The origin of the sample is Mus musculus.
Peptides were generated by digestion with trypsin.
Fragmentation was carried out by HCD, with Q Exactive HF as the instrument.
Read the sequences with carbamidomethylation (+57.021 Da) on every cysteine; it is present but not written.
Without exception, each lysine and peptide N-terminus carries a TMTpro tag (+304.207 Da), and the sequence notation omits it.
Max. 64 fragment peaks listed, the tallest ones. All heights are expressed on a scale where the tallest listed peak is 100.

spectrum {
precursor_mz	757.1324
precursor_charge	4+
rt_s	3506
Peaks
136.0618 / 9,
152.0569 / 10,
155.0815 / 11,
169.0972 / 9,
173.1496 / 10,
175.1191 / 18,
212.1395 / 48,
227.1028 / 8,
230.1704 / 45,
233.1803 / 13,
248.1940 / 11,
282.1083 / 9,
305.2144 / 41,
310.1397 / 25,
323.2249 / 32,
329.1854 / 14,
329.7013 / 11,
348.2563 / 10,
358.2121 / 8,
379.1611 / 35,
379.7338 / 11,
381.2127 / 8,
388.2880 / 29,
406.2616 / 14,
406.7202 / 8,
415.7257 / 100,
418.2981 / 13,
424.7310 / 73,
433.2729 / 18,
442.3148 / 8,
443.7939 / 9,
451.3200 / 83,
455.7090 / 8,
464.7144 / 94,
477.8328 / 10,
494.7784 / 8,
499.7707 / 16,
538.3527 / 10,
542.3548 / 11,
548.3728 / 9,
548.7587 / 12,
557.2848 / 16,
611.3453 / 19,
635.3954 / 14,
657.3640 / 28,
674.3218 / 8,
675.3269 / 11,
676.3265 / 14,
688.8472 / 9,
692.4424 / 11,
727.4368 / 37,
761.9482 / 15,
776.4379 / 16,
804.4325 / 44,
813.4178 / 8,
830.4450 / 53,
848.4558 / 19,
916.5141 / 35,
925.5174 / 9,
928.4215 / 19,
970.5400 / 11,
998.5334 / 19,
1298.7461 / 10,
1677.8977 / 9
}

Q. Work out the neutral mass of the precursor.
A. Mass (neutral) 3024.500 Da, computed as (m/z − 1.00728) × 4.

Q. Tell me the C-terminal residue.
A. Lysine (K).

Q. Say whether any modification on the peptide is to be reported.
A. Yes, as follows: phosphorylation on S3 and phosphorylation on S11.

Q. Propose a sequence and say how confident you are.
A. QRS(ph)GDPAPPDS(ph)PSWEAKK
ID confidence: 98%
Other contenders: none in contention

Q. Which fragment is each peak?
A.
m/z 451.32: y1+
m/z 442.31: y2++
m/z 477.83: y3++
m/z 542.35: y4++
m/z 635.40: y5++
m/z 727.44: y7++
m/z 433.27: b1+
m/z 928.42: b5+
m/z 464.71: b5++
m/z 548.76: b7++
m/z 761.95: y8-H3PO4++
m/z 916.51: y11-H3PO4++
m/z 329.70: b3-H3PO4++
m/z 358.21: b4-H3PO4++
m/z 830.45: b5-H3PO4+
m/z 415.73: b5-H3PO4++
m/z 455.71: b5-H2O++
m/z 998.53: b7-H3PO4+
m/z 499.77: b7-H3PO4++
m/z 169.10: int. PA
m/z 310.14: int. PPD
m/z 305.21: whole tag

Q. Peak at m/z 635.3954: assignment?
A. m/z 635.3954 represents y5++, namely the last 5 residues (WEAKK), charge 2+.

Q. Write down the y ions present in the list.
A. y1, y2, y3, y4, y5 and y7.